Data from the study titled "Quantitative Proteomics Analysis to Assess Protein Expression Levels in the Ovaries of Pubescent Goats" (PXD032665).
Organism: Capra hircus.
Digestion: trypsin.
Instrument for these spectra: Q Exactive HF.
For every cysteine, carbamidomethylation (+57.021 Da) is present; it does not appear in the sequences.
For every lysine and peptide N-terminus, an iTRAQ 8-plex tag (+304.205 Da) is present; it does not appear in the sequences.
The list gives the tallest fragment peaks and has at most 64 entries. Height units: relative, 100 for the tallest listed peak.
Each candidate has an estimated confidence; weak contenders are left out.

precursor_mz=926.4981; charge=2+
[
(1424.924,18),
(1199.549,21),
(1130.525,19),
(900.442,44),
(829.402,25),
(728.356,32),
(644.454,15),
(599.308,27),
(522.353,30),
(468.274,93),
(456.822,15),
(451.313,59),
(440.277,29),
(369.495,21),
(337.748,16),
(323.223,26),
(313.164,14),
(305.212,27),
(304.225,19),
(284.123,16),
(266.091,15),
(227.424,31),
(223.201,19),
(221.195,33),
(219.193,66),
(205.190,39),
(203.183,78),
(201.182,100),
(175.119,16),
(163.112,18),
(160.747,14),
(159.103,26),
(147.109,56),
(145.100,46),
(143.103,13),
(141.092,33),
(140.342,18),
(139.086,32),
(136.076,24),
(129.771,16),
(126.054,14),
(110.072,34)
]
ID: YMETATESLAK
Estimated probability: 99%
Modifications: only the fixed ones
Chemical formula: C67[13C]14H134N18[15N]2O26S
Monoisotopic mass: 1850.9909 Da
Matched intensity: 33%
Bonds covered: 8 of 10
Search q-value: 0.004
Residues whose order the peaks leave open: T6-E7, S8-L9
What each peak is: 451.313: y1, 522.353: y2, 468.274: b1, 599.308: b2, 728.356: b3, 829.402: b4, 900.442: b5, 1130.525: b7, 1199.549: b8-H2O, 440.277: a1, 136.076: immonium Y, 305.212: tag ion